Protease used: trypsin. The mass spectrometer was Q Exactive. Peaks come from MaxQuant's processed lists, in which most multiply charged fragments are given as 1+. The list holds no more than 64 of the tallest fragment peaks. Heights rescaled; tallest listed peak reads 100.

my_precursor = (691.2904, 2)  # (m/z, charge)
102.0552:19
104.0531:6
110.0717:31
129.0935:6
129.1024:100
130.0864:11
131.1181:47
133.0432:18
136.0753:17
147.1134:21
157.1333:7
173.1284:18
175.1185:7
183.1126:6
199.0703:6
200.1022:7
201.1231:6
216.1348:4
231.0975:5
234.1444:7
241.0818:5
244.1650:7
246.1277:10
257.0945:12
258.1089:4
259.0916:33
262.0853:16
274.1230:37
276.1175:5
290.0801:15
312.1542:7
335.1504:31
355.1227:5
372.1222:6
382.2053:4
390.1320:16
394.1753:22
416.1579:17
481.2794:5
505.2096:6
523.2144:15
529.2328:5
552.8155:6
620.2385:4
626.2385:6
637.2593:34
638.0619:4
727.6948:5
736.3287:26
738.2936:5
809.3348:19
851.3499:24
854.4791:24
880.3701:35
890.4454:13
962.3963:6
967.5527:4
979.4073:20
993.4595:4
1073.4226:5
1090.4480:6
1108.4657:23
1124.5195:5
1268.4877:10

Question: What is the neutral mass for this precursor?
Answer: 1380.566 Da, i.e. (m/z − 1.00728) × 2.

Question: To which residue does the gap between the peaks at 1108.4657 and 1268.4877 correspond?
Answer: The separation is 160.0220, consistent with cysteine (C) with carbamidomethylation at residue mass 160.0306.

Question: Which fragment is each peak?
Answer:
ion	m/z
imm E	102.0552
y1-18	129.1024
y1-17	130.0864
imm C(cam)	133.0432
y1	147.1134
y2-18	216.1348
y2	234.1444
a2	246.1277
b2	274.1230
y3	394.1753
y4-18	505.2096
y4	523.2144
y5-17	620.2385
y10-17(2+)	626.2385
y5	637.2593
y6	736.3287
y7	851.3499
y8-17	962.3963
y8	979.4073
y9-18	1090.4480
y9	1108.4657
y10	1268.4877

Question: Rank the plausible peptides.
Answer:
1. IC[Carbamidomethyl]EQDVNEC[Carbamidomethyl]SK [0.99]